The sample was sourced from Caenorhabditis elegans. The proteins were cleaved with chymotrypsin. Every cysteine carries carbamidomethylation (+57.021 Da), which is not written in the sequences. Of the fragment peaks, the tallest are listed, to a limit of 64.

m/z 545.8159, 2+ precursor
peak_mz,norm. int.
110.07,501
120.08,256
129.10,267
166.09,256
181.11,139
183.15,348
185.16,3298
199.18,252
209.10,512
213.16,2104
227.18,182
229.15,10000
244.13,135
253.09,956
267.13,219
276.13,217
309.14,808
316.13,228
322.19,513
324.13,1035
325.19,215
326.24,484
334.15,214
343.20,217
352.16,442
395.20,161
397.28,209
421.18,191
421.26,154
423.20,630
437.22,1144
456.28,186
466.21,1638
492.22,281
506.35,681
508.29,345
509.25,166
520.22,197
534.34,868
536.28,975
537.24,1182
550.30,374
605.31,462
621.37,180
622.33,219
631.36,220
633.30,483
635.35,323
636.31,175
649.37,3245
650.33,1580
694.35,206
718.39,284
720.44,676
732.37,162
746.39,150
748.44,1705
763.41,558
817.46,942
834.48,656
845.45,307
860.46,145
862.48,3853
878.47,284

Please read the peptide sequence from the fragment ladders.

The uncharged mass of the precursor at m/z 545.8159 (2+) is 1089.617 Da.

y series, read from the C-terminus, beginning at water plus a proton (19.018):
y2 229.15: +210.13 = a gap that could be L/I + P
y3 343.20: +114.05 = N
y ion 694.35: +351.15 = an open gap
y ion 878.47: +184.12 = a gap that could be A + L/I
Subtract the last y ion from the whole peptide (MH+): 212.15 = a gap that could be L/I + V

b series read N-terminus first; origin at a proton (1.007):
b2 213.16: +212.15 = a gap that could be L/I + V
b3 326.24: +113.08 = L/I
b4 397.28: +71.04 = A
b5 534.34: +137.06 = H
b6 649.37: +115.03 = D
b7 748.44: +99.07 = V
b8 862.48: +114.04 = N
End of the b ladder to MH+ - H2O: 210.13 = a gap that could be L/I + P

What the steps support is <212.15>LAHDVN<210.13>; they leave the rest open. Mass does not tell L from I, so L stands for either.

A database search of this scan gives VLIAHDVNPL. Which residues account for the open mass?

The gap of 212.15 is VL, calculated 212.152.
The gap of 210.13 is PL, calculated 210.137.
Total: 1089.618 Da calculated, 1089.617 Da from the precursor.

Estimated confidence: 99%
Ions assigned: 110.07 -> immonium H, 181.11 -> AH-CO internal, 185.16 -> a2, 199.18 -> LI-CO internal, 209.10 -> AH internal, 213.16 -> b2, 227.18 -> LI internal, 229.15 -> y2, 253.09 -> HD internal, 322.19 -> IAH internal, 324.13 -> AHD internal, 325.19 -> b6^2+, 326.24 -> b3, 343.20 -> y3, 352.16 -> HDV internal, 397.28 -> b4, 423.20 -> AHDV internal, 437.22 -> IAHD internal, 466.21 -> HDVN internal, 506.35 -> a5, 534.34 -> b5, 621.37 -> a6, 631.36 -> b6-H2O, 649.37 -> b6, 694.35 -> y6, 720.44 -> a7, 748.44 -> b7, 834.48 -> a8, 845.45 -> b8-NH3, 860.46 -> y8-H2O, 862.48 -> b8, 878.47 -> y8